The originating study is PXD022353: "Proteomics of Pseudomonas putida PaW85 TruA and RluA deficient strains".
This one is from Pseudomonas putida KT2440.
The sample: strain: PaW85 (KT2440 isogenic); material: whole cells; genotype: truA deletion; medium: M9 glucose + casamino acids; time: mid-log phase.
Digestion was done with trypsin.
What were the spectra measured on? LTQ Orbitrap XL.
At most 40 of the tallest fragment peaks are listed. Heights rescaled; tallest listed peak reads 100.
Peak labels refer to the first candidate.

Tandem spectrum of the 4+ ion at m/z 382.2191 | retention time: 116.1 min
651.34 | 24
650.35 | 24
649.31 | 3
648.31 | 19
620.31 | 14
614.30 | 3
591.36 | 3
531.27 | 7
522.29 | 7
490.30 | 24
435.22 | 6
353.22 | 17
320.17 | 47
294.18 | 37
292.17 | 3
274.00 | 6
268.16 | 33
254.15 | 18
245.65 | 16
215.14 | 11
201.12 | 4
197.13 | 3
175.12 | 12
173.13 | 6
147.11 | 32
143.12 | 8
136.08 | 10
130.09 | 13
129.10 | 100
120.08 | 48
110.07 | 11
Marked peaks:
ion	m/z
y1+	147.11
y2+	294.18
y3++	197.13
y4+	490.30
y4++	245.65
b2+	320.17
b4+	531.27
y1-H2O+	129.10
y1-NH3+	130.09
b5-H2O+	614.30
a2+	292.17
F immonium	120.08
Y immonium	136.08
Sequence: RYPNTYKIPVFK (near certain)
Molecular formula: C74H112N18O17; Explained intensity: 60%; Bond coverage: 6 of 11; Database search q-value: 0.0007; Source protein: DUF1329 domain-containing protein (PP_0766, Q88PT2); Residues: 107-118; Organism: Pseudomonas putida; Measured neutral mass: 1524.847 Da; Order not shown by the fragments: R1-Y2, P3-N4, T5-I8